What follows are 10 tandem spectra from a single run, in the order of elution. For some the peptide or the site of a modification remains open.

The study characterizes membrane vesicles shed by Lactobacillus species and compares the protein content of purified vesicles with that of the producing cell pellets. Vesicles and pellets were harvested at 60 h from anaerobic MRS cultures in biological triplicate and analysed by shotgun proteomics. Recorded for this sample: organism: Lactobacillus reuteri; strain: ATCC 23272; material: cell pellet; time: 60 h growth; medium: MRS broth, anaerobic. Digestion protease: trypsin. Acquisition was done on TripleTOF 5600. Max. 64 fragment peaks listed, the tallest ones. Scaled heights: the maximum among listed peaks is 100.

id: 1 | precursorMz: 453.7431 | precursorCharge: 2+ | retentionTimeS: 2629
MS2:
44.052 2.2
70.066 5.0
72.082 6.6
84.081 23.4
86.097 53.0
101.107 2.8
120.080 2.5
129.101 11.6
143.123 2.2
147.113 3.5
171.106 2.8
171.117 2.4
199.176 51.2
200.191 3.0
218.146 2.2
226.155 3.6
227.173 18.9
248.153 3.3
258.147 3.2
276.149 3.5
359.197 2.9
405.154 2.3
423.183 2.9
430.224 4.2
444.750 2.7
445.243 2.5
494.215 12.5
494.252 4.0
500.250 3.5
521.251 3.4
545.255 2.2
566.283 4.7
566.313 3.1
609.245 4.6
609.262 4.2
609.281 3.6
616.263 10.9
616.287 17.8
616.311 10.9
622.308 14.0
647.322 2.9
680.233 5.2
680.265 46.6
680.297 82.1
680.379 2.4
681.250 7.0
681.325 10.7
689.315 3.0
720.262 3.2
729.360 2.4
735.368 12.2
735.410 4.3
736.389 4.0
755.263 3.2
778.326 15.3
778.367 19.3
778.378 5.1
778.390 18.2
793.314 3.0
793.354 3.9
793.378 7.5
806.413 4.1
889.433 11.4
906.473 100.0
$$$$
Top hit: KPDGSGFAK
Conf.: 90%
Monoisotopic mass: 905.4607 Da | Bond coverage: 5 of 8 | Protein match: Uncharacterized protein (LRLP16767_LR202_00317, A0A0U5JTW0) | Order not fixed by the main ion series: G4-F7
Assigned peaks: 147.113 y1 +K; 218.146 y2 +A; 566.283 y6; 681.325 y7 +D; 778.378 y8 +P; 226.155 b2 +KP; 689.315 b7; 129.101 y1-H2O; 101.107 a1; 444.750 p-H2O²⁺; 906.473 p; 70.066 P immonium; 84.081 K-NH3 immonium; 120.080 F immonium

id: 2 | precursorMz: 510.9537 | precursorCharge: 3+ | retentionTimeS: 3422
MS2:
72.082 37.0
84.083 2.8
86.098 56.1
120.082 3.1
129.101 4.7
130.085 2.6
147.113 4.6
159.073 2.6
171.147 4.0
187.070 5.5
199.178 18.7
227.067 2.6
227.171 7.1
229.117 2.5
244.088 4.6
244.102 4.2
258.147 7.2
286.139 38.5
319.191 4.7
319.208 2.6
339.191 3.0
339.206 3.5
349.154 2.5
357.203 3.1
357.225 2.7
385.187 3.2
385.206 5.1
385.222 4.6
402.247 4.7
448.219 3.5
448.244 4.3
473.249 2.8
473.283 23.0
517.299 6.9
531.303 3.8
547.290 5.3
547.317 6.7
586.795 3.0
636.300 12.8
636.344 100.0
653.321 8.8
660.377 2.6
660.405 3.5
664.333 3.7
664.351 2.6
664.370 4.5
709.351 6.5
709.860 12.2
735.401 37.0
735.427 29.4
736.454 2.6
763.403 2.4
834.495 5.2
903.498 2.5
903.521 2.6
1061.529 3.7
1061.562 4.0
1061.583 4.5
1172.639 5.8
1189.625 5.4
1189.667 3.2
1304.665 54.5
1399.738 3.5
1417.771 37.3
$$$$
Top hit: ILDQSADKIVETAK
Conf.: 99%
Monoisotopic mass: 1529.8301 Da | Bond coverage: 10 of 13 | Order not fixed by the main ion series: S5-A6, D7-K8, T12-A13
Assigned peaks: 147.113 y1 +K; 319.191 y3 +TA; 448.244 y4 +E; 547.317 y5 +V; 660.405 y6 +I; 903.521 y8 +DK; 1061.583 y10 +SA; 531.303 y10²⁺; 1189.625 y11 +Q; 1304.665 y12 +D; 1417.771 y13 +L; 227.171 b2 +IL; 129.101 y1-H2O; 130.085 y1-NH3; 1172.639 y11-NH3; 586.795 y11-NH3²⁺; 1399.738 y13-H2O; 199.178 a2; 72.082 V immonium; 84.083 K-NH3 immonium; 86.098 L/I immonium
Likely also present: ADVVYANLR/2 at m/z 510.78, with 187.070 b2; 286.139 b3; 385.206 b4; 402.247 y3; 473.283 y4; 636.344 y5; 735.427 y6; 834.495 y7

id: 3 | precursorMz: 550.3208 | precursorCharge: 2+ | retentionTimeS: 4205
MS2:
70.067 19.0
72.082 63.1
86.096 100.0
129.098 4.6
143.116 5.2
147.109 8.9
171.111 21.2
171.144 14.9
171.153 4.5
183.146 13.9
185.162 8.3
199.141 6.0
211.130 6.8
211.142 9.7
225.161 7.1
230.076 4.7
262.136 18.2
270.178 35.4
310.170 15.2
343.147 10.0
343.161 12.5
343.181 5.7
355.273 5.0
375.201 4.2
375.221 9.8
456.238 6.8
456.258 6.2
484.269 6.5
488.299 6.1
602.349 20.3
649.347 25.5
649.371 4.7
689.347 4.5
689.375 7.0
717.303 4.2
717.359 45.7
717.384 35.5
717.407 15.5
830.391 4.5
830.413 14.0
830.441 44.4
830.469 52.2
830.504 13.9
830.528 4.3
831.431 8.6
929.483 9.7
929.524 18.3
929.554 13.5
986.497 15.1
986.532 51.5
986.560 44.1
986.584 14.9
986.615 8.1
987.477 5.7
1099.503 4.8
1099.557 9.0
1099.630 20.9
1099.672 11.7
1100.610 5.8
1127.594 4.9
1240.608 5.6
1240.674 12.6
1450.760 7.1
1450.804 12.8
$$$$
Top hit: IGVIDNLLDK
Conf.: 99%
Monoisotopic mass: 1098.6285 Da | Bond coverage: 9 of 9 | Protein match: Phosphoglycerate kinase (pgk, B2G616) | Order not fixed by the main ion series: none
Assigned peaks: 147.109 y1 +K; 262.136 y2 +D; 375.221 y3 +L; 488.299 y4 +L; 602.349 y5 +N; 717.384 y6 +D; 830.469 y7 +I; 929.524 y8 +V; 986.560 y9 +G; 171.111 b2 +IG; 270.178 b3 +V; 129.098 y1-H2O; 456.258 y8-H2O²⁺; 143.116 a2; 1099.630 p; 230.076 int DN; 343.161 int IDN; 456.238 int IDNL; 72.082 V immonium; 86.096 L/I immonium

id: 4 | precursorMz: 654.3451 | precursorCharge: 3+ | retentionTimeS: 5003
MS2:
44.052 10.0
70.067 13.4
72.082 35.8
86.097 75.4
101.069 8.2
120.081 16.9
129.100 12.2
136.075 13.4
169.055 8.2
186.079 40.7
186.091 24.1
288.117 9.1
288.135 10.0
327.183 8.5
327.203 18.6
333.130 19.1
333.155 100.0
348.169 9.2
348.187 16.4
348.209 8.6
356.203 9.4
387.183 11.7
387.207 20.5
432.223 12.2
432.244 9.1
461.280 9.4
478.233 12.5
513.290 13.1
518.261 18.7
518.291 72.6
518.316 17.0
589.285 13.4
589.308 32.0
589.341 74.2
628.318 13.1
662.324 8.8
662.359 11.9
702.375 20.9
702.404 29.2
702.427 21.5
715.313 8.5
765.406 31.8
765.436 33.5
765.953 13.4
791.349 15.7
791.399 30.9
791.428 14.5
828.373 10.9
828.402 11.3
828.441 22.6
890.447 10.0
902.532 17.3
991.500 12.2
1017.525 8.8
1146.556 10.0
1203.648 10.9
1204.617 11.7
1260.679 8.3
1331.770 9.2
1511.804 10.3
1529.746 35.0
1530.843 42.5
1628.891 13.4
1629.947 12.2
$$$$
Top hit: ANFVPTKWDSLIAGLGSGK
Conf.: 99%
Monoisotopic mass: 1960.0418 Da | Bond coverage: 13 of 18 | Protein match: Amino acid ABC transporter substrate-binding protein, PAAT family (Lreu_0296, A5VI92) | Order not fixed by the main ion series: A1-N2, P5-T6, G16-K19
Assigned peaks: 348.187 y4; 461.280 y5 +L; 518.291 y6 +G; 589.341 y7 +A; 702.404 y8 +I; 902.532 y10 +SL; 1017.525 y11 +D; 1203.648 y12 +W; 1331.770 y13 +K; 765.406 y15²⁺ +PT; 1628.891 y16 +V; 186.091 b2 +AN; 333.155 b3 +F; 432.223 b4 +V; 1146.556 b10; 129.100 y1-H2O; 1511.804 y15-H2O; 169.055 b2-NH3; 327.203 int PTK; 70.067 P immonium; 72.082 V immonium; 86.097 L/I immonium; 120.081 F immonium

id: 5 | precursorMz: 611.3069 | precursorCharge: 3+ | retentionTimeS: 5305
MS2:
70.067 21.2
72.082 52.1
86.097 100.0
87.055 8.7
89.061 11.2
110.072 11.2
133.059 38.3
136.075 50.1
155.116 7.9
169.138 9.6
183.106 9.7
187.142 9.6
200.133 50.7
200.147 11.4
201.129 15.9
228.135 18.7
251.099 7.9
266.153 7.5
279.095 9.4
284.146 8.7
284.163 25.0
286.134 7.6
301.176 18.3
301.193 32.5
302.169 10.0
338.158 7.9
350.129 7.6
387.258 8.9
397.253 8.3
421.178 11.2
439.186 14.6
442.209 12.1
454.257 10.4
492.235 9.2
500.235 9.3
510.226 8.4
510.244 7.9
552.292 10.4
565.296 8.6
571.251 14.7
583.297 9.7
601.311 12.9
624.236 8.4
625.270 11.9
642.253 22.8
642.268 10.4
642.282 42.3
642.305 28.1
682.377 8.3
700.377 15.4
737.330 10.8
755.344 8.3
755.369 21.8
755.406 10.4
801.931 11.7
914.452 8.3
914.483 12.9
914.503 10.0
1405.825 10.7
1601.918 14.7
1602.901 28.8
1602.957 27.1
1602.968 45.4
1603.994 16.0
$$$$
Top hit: LSTIGEVVDYIAEHTAN
Conf.: 99%
Monoisotopic mass: 1830.9000 Da | Bond coverage: 10 of 16 | Protein match: Acyl carrier protein (acpP, A5VKP3) | Order not fixed by the main ion series: L1-S2, I4-E6, V8-D9, H14-A16
Assigned peaks: 133.059 y1 +N; 442.209 y4 +HTA; 571.251 y5 +E; 286.134 y5²⁺; 642.282 y6 +A; 755.369 y7 +I; 201.129 b2 +LS; 302.169 b3 +T; 601.311 b6 +IGE; 700.377 b7 +V; 914.483 b9 +VD; 625.270 y6-NH3; 737.330 y7-H2O; 183.106 b2-H2O; 284.163 b3-H2O; 397.253 b4-H2O; 454.257 b5-H2O; 583.297 b6-H2O; 682.377 b7-H2O; 251.099 int DY-CO; 279.095 int DY; 72.082 V immonium; 86.097 L/I immonium; 87.055 N immonium; 110.072 H immonium; 136.075 Y immonium

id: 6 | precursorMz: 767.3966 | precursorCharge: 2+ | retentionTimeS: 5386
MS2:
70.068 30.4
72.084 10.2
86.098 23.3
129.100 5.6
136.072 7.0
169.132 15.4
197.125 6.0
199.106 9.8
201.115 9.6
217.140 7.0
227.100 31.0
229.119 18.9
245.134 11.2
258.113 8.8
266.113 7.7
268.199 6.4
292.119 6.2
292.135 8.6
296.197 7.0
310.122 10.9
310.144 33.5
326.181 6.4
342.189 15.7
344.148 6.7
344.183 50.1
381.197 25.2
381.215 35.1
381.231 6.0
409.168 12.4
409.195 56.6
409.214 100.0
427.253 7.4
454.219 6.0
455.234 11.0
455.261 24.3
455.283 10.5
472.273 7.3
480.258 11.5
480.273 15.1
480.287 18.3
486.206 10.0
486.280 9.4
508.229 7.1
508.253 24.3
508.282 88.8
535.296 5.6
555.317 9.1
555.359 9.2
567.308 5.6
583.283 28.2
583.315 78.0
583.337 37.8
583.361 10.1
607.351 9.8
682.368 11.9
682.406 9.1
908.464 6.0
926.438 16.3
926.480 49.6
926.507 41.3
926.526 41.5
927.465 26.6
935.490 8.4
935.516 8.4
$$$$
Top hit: DIEQIIDTAMSLGK
Conf.: 90%
Monoisotopic mass: 1532.7756 Da | Bond coverage: 4 of 13 | Protein match: Ribonuclease J (rnj, A5VJ90) | Order not fixed by the main ion series: D1-I2, E3-Q4, I6-A9, M10-K14
Assigned peaks: 535.296 y5; 935.490 y9; 229.119 b2 +DI; 486.206 b4 +EQ; 129.100 y1-H2O; 86.098 L/I immonium

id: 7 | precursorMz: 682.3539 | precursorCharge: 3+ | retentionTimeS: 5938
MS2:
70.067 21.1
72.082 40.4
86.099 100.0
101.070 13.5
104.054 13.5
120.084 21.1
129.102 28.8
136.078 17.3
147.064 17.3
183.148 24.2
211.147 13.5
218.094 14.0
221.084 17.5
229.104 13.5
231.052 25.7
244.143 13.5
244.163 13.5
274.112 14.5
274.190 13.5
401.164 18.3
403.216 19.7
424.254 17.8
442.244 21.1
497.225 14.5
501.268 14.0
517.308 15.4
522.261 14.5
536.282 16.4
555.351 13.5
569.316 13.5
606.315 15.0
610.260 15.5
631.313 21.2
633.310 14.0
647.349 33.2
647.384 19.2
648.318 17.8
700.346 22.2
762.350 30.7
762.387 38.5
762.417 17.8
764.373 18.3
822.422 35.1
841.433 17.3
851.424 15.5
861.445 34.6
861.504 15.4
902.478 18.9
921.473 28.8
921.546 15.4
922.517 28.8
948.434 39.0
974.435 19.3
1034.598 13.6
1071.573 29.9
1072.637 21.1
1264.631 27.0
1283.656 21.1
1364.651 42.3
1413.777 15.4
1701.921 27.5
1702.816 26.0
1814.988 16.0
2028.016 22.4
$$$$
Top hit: DDLGDDKSKPIVDMILDR
Conf.: 90%
Monoisotopic mass: 2044.0147 Da | Bond coverage: 8 of 17 | Protein match: 6-phosphogluconate dehydrogenase, decarboxylating (Lreu_1766, A5VMD1) | Order not fixed by the main ion series: D5-K9, P10-I11, M14-I15, L16-R18
Assigned peaks: 403.216 y3 +LDR; 647.349 y5 +MI; 762.387 y6 +D; 861.445 y7 +V; 1071.573 y9 +PI; 536.282 y9²⁺; 1701.921 y15; 851.424 y15²⁺; 1814.988 y16 +L; 231.052 b2 +DD; 401.164 b4 +LG; 974.435 b9; 1283.656 b12 +PIV; 633.310 b12-H2O²⁺; 70.067 P immonium; 72.082 V immonium; 86.099 L/I immonium; 104.054 M immonium

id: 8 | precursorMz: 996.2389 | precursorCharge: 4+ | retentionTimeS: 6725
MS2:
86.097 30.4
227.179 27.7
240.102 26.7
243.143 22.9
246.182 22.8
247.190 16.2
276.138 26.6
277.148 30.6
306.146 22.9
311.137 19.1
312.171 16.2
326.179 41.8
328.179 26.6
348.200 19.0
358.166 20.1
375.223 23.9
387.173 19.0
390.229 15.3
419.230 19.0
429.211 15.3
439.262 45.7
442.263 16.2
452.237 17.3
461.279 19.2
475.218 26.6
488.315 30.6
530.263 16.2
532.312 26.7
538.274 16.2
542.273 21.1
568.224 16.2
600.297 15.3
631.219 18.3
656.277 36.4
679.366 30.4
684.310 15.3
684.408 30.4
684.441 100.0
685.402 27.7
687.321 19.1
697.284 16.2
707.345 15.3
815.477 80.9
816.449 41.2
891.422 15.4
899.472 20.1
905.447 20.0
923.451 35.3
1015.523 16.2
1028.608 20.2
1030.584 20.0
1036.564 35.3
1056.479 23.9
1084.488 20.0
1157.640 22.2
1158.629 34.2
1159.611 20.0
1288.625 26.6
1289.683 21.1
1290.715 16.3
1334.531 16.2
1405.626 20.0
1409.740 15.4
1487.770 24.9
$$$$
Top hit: ILYAAFDEIKNETGNDPVEVFQEAMENVMPVLEVK
Conf.: 75%
Next best: ILYAAFDEIKNETGNDPVEVFQQAMENVMPVLEVK picked at isotope +1 15%
Assigned peaks for the first candidate: 246.182 y2 +VK; 375.223 y3 +E; 488.315 y4 +L; 684.441 y6 +PV; 815.477 y7 +M; 1028.608 y9 +NV; 1157.640 y10 +E; 1288.625 y11 +M; 227.179 b2 +IL; 390.229 b3 +Y; 461.279 b4 +A; 532.312 b5 +A; 679.366 b6 +F; 923.451 b8 +DE; 1036.564 b9 +I; 905.447 b8-H2O; 306.146 int YAA; 326.179 int PVE; 348.200 int LYA; 358.166 int DEI; 419.230 int LYAA; 439.262 int PVLE; 86.097 L/I immonium

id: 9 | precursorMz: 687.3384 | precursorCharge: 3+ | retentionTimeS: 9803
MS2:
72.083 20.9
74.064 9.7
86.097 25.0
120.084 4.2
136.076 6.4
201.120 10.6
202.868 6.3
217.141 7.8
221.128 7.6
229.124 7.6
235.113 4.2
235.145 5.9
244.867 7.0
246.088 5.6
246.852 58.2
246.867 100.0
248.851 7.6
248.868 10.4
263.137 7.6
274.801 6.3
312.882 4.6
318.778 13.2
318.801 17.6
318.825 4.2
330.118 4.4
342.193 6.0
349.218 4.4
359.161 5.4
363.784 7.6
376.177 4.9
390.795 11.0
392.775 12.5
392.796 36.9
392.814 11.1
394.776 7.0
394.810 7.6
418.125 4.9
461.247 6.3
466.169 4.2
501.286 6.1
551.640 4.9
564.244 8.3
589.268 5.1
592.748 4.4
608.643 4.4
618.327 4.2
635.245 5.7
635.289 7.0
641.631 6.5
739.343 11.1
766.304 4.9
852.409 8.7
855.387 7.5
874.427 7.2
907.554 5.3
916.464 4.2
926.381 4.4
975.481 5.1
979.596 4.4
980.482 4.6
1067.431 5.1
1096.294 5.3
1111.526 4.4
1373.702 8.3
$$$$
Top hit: DIILRPVVTEASMAGMDNK
Conf.: 90%
Monoisotopic mass: 2059.0442 Da | Bond coverage: 6 of 18 | Protein match: Large ribosomal subunit protein uL23 (rplW, A5VLK3) | Order not fixed by the main ion series: D1-I2, L4-S12, G15-M16, D17-K19
Assigned peaks: 376.177 y3 +DNK; 564.244 y5 +GM; 635.289 y6 +A; 766.304 y7 +M; 916.464 y17²⁺; 229.124 b2 +DI; 342.193 b3 +I; 359.161 y3-NH3; 201.120 a2; 72.083 V immonium; 86.097 L/I immonium

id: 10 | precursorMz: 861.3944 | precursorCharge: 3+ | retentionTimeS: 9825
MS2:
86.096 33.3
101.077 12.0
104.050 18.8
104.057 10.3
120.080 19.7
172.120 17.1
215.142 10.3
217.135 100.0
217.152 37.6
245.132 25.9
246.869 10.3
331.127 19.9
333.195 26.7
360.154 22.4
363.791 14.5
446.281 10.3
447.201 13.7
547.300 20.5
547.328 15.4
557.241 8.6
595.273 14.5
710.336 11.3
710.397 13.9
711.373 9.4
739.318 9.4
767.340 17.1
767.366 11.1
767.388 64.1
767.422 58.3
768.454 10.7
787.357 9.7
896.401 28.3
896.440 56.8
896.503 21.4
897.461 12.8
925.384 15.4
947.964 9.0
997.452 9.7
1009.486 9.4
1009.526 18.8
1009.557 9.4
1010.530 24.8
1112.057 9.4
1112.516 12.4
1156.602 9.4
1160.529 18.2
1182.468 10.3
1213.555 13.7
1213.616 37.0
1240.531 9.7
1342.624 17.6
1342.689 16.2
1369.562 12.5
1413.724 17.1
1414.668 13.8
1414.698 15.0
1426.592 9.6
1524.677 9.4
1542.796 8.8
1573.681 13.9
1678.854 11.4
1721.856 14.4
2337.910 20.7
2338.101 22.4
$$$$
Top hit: MIDSQLSEHQAEGFLEGYTLTGR
Conf.: 99%
Monoisotopic mass: 2581.2119 Da | Bond coverage: 16 of 22 | Protein match: Phosphoketolase (Lreu_1686, A5VM51) | Order not fixed by the main ion series: M1-I2, Q5-L6, S7-E8, H9-Q10, T21-R23
Assigned peaks: 333.195 y3 +TGR; 446.281 y4 +L; 547.328 y5 +T; 710.397 y6 +Y; 767.388 y7 +G; 896.440 y8 +E; 1009.526 y9 +L; 1156.602 y10 +F; 1213.616 y11 +G; 1342.689 y12 +E; 1413.724 y13 +A; 1678.854 y15 +HQ; 947.964 y17²⁺ +SE; 1112.057 y20²⁺ +SQL; 2338.101 y21 +D; 245.132 b2 +MI; 360.154 b3 +D; 447.201 b4 +S; 1240.531 b11; 1369.562 b12 +E; 1426.592 b13 +G; 1573.681 b14 +F; 787.357 b14²⁺; 1524.677 y14-NH3; 1160.529 y21-H2O²⁺; 557.241 b5-H2O; 1009.486 b18-H2O²⁺; 104.050 a1; 217.135 a2; 215.142 int TL; 331.127 int DSQ; 86.096 L/I immonium; 120.080 F immonium